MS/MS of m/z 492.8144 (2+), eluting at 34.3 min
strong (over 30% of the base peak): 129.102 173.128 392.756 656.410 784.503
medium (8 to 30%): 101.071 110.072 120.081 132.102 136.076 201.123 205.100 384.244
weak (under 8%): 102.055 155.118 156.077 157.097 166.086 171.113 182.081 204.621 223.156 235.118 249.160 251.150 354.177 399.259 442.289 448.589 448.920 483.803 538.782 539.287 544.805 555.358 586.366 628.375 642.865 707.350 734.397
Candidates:
1. TVKTRPGLL - 99%
Molecular formula: C44H81N13O12
Calculated monoisotopic mass: 983.6128 Da
Intensity explained: 56%
Order not shown by the fragments: P6-L8
Peak identities: y1 132.102; GL internal 171.113; a2 173.128; b2 201.123; y7-NH3(2+) 384.244; y7(2+) 392.756; y4 399.259; y8(2+) 442.289; precursor-H2O(2+) 483.803; y5 555.358; b5 586.366; y6 656.410; y7 784.503

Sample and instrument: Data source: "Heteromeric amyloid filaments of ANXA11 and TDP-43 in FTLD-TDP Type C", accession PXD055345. The sample analysed here came from Homo sapiens. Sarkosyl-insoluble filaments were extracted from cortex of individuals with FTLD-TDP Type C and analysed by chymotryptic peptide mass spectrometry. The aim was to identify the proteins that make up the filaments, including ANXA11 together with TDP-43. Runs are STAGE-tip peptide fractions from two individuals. Recorded for this sample: material: prefrontal cortex, sarkosyl-insoluble filament extract; clinical group: FTLD-TDP type C; extract: sarkosyl-insoluble, chymotrypsin digest; fraction: 4. Digestion enzyme: chymotrypsin. How were the spectra acquired? On Q Exactive Plus, using HCD.